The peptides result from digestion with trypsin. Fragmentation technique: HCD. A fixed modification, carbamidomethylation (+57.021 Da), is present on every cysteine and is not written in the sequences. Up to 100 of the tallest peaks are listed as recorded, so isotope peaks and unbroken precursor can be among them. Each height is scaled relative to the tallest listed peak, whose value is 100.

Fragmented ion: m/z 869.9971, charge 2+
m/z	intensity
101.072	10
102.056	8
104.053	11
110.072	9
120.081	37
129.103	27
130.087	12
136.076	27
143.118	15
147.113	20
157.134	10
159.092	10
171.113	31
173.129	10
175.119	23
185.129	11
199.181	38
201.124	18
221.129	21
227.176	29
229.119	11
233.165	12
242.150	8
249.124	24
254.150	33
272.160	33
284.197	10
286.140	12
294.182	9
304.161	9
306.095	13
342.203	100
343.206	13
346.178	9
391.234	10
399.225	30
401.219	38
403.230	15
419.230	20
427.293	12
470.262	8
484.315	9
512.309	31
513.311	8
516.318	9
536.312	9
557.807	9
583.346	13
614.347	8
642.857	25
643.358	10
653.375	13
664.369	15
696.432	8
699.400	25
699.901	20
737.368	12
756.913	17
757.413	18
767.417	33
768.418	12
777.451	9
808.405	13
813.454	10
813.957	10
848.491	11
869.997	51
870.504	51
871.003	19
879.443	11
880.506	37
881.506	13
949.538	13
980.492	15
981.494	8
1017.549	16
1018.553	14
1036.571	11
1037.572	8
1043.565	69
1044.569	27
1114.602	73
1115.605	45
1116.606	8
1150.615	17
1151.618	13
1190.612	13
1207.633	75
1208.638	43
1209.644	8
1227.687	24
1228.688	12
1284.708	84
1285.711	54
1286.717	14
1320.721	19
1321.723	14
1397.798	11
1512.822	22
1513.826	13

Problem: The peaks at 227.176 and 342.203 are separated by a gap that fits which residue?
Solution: The spacing comes out at 115.027. That corresponds to aspartate (D), residue mass 115.027.

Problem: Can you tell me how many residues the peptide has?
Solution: Residue count: 15.

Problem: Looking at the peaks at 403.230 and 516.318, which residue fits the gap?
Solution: Taking the difference yields 113.088, in agreement with leucine or isoleucine (L/I), residue mass 113.084.

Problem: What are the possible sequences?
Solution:
* ILDIGLAYINHLVER | confident

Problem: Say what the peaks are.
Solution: {"102.056": "imm(E)", "110.072": "imm(H)", "136.076": "imm(Y)", "143.118": "IG-CO internal", "157.134": "LA-CO internal", "171.113": "IG internal", "175.119": "y1", "185.129": "LA internal", "199.181": "a2", "201.124": "LD-CO internal", "227.176": "b2", "229.119": "LD internal", "242.150": "GLA internal", "284.197": "IGL internal", "286.140": "DIG internal", "304.161": "y2", "342.203": "b3", "343.206": "b3 iso1", "399.225": "LDIG internal", "403.230": "y3", "484.315": "a5", "512.309": "b5", "513.311": "b5 iso1", "516.318": "y4", "557.807": "y9++", "614.347": "y10++", "642.857": "y11++", "643.358": "y11++ iso1", "653.375": "y5", "696.432": "b7", "699.400": "y12++", "699.901": "y12++ iso1", "756.913": "y13++", "757.413": "y13++ iso1", "767.417": "y6", "768.418": "y6 iso1", "813.454": "y14++", "813.957": "y14++ iso1", "869.997": "precursor++", "870.504": "precursor++ iso1", "871.003": "precursor++ iso2", "880.506": "y7", "881.506": "y7 iso1", "1043.565": "y8", "1044.569": "y8 iso1", "1114.602": "y9", "1115.605": "y9 iso1", "1116.606": "y9 iso2", "1227.687": "y10", "1228.688": "y10 iso1", "1284.708": "y11", "1285.711": "y11 iso1", "1286.717": "y11 iso2", "1397.798": "y12", "1512.822": "y13", "1513.826": "y13 iso1"}

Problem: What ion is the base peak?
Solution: The ion b3 gives the peak at m/z 342.203; it corresponds to the first 3 residues (ILD), charge 1+.

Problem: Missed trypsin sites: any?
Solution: There are none.

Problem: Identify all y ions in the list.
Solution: y1, y2, y3, y4, y5, y6, y7, y8, y9, y10, y11, y12, y13 and y14.

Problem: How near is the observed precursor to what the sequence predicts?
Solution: Error +1.1 ppm vs. calculated m/z 869.9962.